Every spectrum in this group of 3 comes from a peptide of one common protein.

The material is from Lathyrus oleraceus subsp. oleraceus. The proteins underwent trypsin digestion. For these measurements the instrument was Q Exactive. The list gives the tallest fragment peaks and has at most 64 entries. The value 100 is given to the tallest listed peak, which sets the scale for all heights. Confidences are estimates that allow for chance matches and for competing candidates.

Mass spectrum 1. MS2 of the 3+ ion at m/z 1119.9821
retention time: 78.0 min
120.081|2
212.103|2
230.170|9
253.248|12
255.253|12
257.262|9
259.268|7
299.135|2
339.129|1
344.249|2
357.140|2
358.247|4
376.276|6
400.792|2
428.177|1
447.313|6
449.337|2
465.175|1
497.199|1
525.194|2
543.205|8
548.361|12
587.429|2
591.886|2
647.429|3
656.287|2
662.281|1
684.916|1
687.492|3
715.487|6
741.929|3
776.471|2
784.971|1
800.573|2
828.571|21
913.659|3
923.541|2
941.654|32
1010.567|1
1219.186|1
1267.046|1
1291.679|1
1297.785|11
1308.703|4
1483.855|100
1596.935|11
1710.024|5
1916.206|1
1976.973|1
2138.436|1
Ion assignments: 376.276 = y1, 447.313 = y2, 548.361 = y3, 647.429 = y4, 776.471 = y5, 923.541 = y6, 1010.567 = y7, 1308.703 = y10, 587.429 = b1, 715.487 = b3, 358.247 = b3^2, 828.571 = b4, 941.654 = b5, 591.886 = b8^2, 1297.785 = b9, 684.916 = b10^2, 1483.855 = b11, 1596.935 = b12, 1710.024 = b13, 1291.679 = y10-17, 687.492 = a3, 800.573 = a4, 913.659 = a5, 212.103 = int NP, 299.135 = int PNS, 357.140 = int PGSD, 428.177 = int PGSDA, 543.205 = int PGSDAD, 662.281 = int PNSSFE, 120.081 = imm. F, 230.170 = cleaved tag
Peptide: [TMT6plex]-K[TMT6plex]GAILPGSDADIIILNPNSSFEVTAK[TMT6plex], probability 99%

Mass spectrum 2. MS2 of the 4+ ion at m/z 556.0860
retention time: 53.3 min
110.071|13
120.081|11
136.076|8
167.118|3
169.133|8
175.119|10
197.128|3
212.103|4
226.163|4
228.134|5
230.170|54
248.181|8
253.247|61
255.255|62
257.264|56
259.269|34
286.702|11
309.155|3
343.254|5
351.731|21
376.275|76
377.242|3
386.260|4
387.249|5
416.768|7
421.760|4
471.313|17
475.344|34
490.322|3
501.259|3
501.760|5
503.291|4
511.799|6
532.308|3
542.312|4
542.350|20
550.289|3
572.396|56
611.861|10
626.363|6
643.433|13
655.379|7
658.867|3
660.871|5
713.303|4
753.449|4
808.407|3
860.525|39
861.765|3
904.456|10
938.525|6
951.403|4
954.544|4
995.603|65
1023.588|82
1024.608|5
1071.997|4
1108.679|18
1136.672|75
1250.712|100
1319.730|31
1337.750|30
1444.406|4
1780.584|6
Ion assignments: 376.275 = y1, 475.344 = y2, 572.396 = y3, 286.702 = y3^2, 643.433 = y4, 351.731 = b2^2, 387.249 = b3^2, 860.525 = b4, 1023.588 = b5, 1136.672 = b6, 1250.712 = b7, 1337.750 = b8, 421.760 = b4-18^2, 503.291 = b5-18^2, 1319.730 = b8-18, 1108.679 = a6, 169.133 = int PV-28, 197.128 = int PV, 228.134 = int LN, 136.076 = imm. Y, 230.170 = cleaved tag
Peptide: [TMT6plex]-K[TMT6plex]DASYLNSLQAPVK[TMT6plex], probability 99%

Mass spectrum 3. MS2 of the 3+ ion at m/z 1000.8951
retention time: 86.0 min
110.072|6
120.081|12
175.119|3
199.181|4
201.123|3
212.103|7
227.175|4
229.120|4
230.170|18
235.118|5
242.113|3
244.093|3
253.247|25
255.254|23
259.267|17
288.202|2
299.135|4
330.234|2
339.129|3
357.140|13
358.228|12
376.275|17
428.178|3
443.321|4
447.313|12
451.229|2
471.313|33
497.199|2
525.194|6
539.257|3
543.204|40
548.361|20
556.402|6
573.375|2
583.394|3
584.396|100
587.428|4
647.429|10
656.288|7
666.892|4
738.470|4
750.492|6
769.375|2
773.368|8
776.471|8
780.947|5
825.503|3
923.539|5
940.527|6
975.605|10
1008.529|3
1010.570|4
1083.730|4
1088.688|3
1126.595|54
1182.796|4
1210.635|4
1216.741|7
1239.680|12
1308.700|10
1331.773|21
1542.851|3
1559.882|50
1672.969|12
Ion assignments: 376.275 = y1, 447.313 = y2, 548.361 = y3, 647.429 = y4, 776.471 = y5, 923.539 = y6, 1010.570 = y7, 1308.700 = y10, 358.228 = b2, 471.313 = b3, 584.396 = b4, 738.470 = b6, 825.503 = b7, 940.527 = b8, 1126.595 = b10, 1239.680 = b11, 330.234 = a2, 443.321 = a3, 556.402 = a4, 199.181 = int IL-28, 201.123 = int VT, 212.103 = int NP, 227.175 = int IL, 229.120 = int DI, 242.113 = int PGS, 299.135 = int PNS, 357.140 = int PGSD, 428.178 = int PGSDA, 543.204 = int PGSDAD, 120.081 = imm. F, 230.170 = cleaved tag
Peptide: [TMT6plex]-GAILPGSDADIIILNPNSSFEVTAK[TMT6plex], probability 99%

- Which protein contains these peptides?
  dihydropyrimidinase (KIW84_020585, A0A9D4Y6S0, Pisum sativum).

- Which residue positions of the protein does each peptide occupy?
  KGAILPGSDADIIILNPNSSFEVTAK (437-462), GAILPGSDADIIILNPNSSFEVTAK (438-462), KDASYLNSLQAPVK (523-536).

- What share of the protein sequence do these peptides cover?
  Coverage = 40/542 residues = 7%.